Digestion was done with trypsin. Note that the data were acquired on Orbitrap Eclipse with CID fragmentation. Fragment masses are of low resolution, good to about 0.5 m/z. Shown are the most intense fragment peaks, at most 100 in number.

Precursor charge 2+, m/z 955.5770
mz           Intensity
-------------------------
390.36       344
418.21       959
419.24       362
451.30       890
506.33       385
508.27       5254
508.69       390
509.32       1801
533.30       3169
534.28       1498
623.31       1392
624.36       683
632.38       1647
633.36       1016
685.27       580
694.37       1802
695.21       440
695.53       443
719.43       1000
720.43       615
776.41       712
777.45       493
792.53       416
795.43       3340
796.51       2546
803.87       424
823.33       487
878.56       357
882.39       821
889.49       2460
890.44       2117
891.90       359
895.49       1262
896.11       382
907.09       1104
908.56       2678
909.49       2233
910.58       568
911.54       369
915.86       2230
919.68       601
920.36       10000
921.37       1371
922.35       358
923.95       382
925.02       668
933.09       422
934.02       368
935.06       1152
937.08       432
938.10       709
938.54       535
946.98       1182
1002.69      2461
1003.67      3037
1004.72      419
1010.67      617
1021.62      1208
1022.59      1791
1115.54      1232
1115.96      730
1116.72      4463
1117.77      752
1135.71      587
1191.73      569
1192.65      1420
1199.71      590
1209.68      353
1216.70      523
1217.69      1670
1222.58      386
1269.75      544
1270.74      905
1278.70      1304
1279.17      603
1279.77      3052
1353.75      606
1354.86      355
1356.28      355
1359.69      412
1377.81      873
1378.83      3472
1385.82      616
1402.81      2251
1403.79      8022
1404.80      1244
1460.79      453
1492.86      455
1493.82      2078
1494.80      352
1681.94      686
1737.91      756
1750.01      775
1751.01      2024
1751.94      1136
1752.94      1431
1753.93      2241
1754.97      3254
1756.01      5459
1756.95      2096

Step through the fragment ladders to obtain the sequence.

The precursor, m/z 955.5770 with charge state 2+, has neutral mass 1909.139 Da.

Reading from the C-terminal end, the y series starts at water plus a proton (19.018):
y1 451.30: +432.28 = K(+304.21)
y2 508.27: +56.97 = G
y3 623.31: +115.04 = D
y4 694.37: +71.06 = A
y5 795.43: +101.06 = T
y6 908.56: +113.13 = L/I
y7 1021.62: +113.06 = L/I
y9 1191.73: +170.11 = possibly A + V, or G + L/I (order not shown)
y10 1278.70: +86.97 = S
y11 1377.81: +99.11 = V
y12 1492.86: +115.05 = D
From the end of the y ladder to the whole peptide (MH+): 417.29 = L/I with the terminal +304.21

b series | from N-terminus | start H+ (1.007):
b1 418.21: +417.20 = L/I with the terminal +304.21
b2 533.30: +115.09 = D
b3 632.38: +99.08 = V
b4 719.43: +87.05 = S
b5 776.41: +56.98 = G
b6 889.49: +113.08 = L/I
b7 1002.69: +113.20 = L/I
b8 1115.54: +112.85 = L/I
b9 1216.70: +101.16 = T
b(n) 1402.81: +186.11 = possibly W, or A + D, or E + G, or S + V (order not shown)
Whole peptide (MH+, less water) minus the last b ion: 489.33 = possibly G + K(+304.21) (order not shown)

Calculated mass 1909.138 Da; matched peptide (+304.21)-LDVSGLLLTADGK(+304.21). The steps do not tell L from I, so the letters chosen there are not shown by the ladders.

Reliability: confident
Ion assignments: [(508.27, "y2"), (795.43, "y5"), (533.30, "b2"), (908.56, "y6"), (1002.69, "b7"), (889.49, "b6"), (1402.81, "b11"), (694.37, "y4"), (632.38, "b3"), (534.28, "b2 iso1"), (623.31, "y3"), (1278.70, "y10"), (1115.54, "b8"), (1021.62, "y7"), (719.43, "b4"), (418.21, "b1"), (451.30, "y1"), (1377.81, "y11"), (776.41, "b5"), (624.36, "y3 iso1"), (1191.73, "y9"), (1269.75, "b10-H2O"), (1216.70, "b9"), (1492.86, "y12"), (695.21, "y4 iso1"), (419.24, "b1 iso1"), (390.36, "a1")]